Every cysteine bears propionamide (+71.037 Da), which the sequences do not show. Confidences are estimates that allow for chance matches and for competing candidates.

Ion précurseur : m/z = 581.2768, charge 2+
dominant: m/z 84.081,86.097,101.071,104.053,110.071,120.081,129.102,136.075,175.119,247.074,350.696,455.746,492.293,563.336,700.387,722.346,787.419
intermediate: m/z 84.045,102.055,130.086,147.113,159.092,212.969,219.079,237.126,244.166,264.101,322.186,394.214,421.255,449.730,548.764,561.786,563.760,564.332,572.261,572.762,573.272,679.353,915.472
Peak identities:
ion	m/z
y1	175.119
y2	322.186
y3	421.255
y4	492.293
y6	700.387
y6++	350.696
y7	787.419
y7++	394.214
y8	915.472
b2	247.074
y8-NH3++	449.730
a2	219.079
precursor-NH3++	572.762
imm Q-NH3	84.045
imm Q	101.071
imm M	104.053
imm H	110.071
imm F	120.081
Ranked matches: {"[Formyl]-SMQSHAAVFR": "80%", "S[Formyl]MQSHAAVFR": "5%"}
From protein: Succinate dehydrogenase [ubiquinone] flavoprotein subunit, mitochondrial (SDHA, P31039); Taxon: Bos taurus; Observed mass: 1160.539 Da

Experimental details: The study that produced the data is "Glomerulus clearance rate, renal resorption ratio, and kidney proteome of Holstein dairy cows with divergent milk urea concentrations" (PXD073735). The sample was sourced from Bos taurus. Conditions of this sample: strain: German Holstein; material: kidney cortex and medulla; medium: total mixed ration, 15% crude protein. Digested with trypsin. Instrument = Q Exactive HF.